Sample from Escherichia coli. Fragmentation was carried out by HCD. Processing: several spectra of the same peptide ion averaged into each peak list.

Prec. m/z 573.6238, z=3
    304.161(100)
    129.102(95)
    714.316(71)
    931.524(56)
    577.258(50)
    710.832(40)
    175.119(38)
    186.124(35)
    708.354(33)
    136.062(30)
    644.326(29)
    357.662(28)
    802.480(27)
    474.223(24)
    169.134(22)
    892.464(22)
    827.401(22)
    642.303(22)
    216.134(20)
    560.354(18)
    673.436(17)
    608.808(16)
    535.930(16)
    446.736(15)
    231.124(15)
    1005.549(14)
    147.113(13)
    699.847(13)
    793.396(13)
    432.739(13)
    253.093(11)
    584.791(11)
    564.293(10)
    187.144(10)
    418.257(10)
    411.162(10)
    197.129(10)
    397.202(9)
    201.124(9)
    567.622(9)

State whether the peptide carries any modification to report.
Yes, specifically deamidation on N5.

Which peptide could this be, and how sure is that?
IGKHN(deam)GGQVIHSADER
Assignment confidence: 99%

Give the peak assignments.
304.161 (y2), 714.316 (y6), 577.258 (y5), 710.832 (y13^2+), 175.119 (y1), 186.124 (int GK), 708.354 (b14^2+), 357.662 (y6^2+), 474.223 (y13^3+), 892.464 (b9), 827.401 (y7), 642.303 (y12^2+), 535.930 (y15^3+), 446.736 (b9^2+), 1005.549 (b10), 699.847 (b14-17^2+), 793.396 (b8), 253.093 (int HN(deam)), 584.791 (y11^2+), 418.257 (b4-18), 411.162 (int HSAD), 397.202 (b8^2+), 567.622 (p-18^3+)